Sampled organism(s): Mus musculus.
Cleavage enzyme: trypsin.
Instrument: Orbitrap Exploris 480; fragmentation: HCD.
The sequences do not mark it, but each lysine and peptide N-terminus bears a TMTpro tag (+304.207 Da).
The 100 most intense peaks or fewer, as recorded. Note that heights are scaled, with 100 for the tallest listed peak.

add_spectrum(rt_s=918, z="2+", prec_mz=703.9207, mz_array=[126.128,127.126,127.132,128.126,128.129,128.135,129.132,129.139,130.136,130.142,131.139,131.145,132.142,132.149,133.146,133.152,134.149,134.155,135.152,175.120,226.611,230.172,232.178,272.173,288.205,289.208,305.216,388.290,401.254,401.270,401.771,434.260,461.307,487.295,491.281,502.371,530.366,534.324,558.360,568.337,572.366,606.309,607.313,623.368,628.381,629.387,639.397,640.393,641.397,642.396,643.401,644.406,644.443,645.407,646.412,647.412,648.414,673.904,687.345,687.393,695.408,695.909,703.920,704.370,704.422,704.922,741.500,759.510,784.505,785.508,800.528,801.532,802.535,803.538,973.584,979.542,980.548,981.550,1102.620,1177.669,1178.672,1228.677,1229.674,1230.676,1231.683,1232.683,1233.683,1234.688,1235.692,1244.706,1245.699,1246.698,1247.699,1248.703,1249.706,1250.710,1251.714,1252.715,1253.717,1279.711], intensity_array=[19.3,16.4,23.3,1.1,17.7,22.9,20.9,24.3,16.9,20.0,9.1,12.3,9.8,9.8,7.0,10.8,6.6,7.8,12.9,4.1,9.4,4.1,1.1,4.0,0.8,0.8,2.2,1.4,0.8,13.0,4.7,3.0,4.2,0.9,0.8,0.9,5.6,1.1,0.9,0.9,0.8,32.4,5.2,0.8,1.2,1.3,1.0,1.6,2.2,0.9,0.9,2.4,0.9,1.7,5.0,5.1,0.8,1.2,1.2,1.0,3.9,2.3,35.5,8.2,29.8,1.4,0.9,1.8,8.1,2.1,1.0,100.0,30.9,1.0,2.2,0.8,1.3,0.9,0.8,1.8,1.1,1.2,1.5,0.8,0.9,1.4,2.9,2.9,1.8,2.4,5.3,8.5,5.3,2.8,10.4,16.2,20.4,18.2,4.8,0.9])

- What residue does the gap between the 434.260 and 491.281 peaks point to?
  Here the gap is 57.021, a match for glycine (G) with its residue mass of 57.021.

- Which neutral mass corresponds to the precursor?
  The calculation (m/z − 1.00728) × 2 returns 1405.827 Da.

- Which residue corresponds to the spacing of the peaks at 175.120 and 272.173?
  The gap comes to 97.053. The residue that fits is proline (P), residue mass 97.053.

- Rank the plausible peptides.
  EGDPKPR
Certainty: 0.85

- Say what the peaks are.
  tag reporter	126.128
tag reporter	127.126
tag reporter	127.132
tag reporter	128.126
tag reporter	128.129
tag reporter	128.135
tag reporter	129.132
tag reporter	129.139
tag reporter	130.136
tag reporter	130.142
tag reporter	131.139
tag reporter	131.145
tag reporter	132.142
tag reporter	132.149
tag reporter	133.146
tag reporter	133.152
tag reporter	134.149
tag reporter	134.155
tag reporter	135.152
y1	175.120
y2	272.173
tag ion	305.216
y4++	401.270
y4++ iso1	401.771
b1	434.260
y6++	487.295
b2	491.281
internal-PK-CO	502.371
internal-PK	530.366
b5++	568.337
b3	606.309
b3 iso1	607.313
parent-NH3++	695.408
parent-NH3++ iso1	695.909
parent++	703.920
parent++ iso1	704.422
parent++ iso2	704.922
y4-NH3	784.505
y4-NH3 iso1	785.508
y4	801.532
y4 iso1	802.535
y4 iso2	803.538
y6	973.584

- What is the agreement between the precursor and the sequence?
  Theoretical m/z = 703.9160, thus error = +6.7 ppm.

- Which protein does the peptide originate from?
  LRP chaperone MESD (Mesd, Q9ERE7), residues 203 to 209.